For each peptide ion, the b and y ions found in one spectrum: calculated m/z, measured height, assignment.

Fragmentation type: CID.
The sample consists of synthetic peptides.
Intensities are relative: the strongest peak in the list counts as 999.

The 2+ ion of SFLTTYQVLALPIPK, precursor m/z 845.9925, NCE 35
(1237.6827,999) [b11]
(454.3024,926) [y4]
(1447.8196,893) [b13]
(567.3865,876) [y5]
(1124.5986,570) [b10]
(638.4236,569) [y6]
(751.5076,366) [y7]
(978.6346,303) [y9]
(1141.6980,245) [y10]
(1053.5615,223) [b9]
(244.1656,214) [y2]
(1242.7456,166) [y11]
(940.4775,160) [b8]
(1343.7933,150) [y12]
(728.9423,59) [y13(2+)]
(713.3505,53) [b6]
(449.2395,40) [b4]
(348.1918,38) [b3]
(1334.7355,30) [b12]
(550.2871,27) [b5]
(357.2496,26) [y3]
(1456.8773,25) [y13]
(672.4003,19) [y12(2+)]
(850.5760,15) [y8]
(802.4766,5) [y14(2+)]
(1544.8723,4) [b14]
(571.3526,3) [y10(2+)]
(376.2574,1) [y7(2+)]
(489.8210,1) [y9(2+)]

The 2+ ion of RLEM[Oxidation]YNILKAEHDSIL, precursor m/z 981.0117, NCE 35
(915.4644,999) [b15(2+)]
(815.4063,471) [b13(2+)]
(858.9223,220) [b14(2+)]
(784.3835,173) [y7]
(1049.5448,167) [b8]
(1377.7195,151) [b11]
(1177.6398,149) [b9]
(912.4785,142) [y8]
(757.8928,133) [b12(2+)]
(936.4608,131) [b7]
(584.3038,118) [y5]
(1248.6769,95) [b10]
(1025.5626,93) [y9]
(823.3767,69) [b6]
(846.4191,56) [y14(2+)]
(689.3634,46) [b11(2+)]
(713.3464,45) [y6]
(709.3338,35) [b5]
(546.2704,33) [b4]
(399.2350,28) [b3]
(1138.6466,24) [y10]
(708.3801,18) [y12(2+)]
(1415.7529,16) [y12]
(1562.7883,12) [y13]
(525.2761,12) [b8(2+)]
(1252.6896,8) [y11]
(1514.7784,8) [b12]
(447.2449,5) [y4]
(332.2180,5) [y3]
(589.3235,4) [b9(2+)]
(513.2849,3) [y9(2+)]
(1829.9214,2) [b15]

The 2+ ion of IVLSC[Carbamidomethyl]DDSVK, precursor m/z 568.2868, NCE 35
(923.4139,999) [y8]
(810.3298,401) [y7]
(462.2106,326) [y8(2+)]
(213.1598,243) [b2]
(723.2978,116) [y6]
(326.2438,68) [b3]
(511.7448,38) [y9(2+)]
(413.2758,28) [b4]
(1022.4823,27) [y9]
(333.2133,25) [y3]
(989.4608,22) [b9]
(448.2402,20) [y4]
(803.3604,15) [b7]
(688.3334,13) [b6]
(563.2672,7) [y5]
(282.1372,6) [y5(2+)]
(362.1525,5) [y6(2+)]
(246.1812,4) [y2]
(890.3924,4) [b8]
(405.6685,3) [y7(2+)]
(573.3065,2) [b5]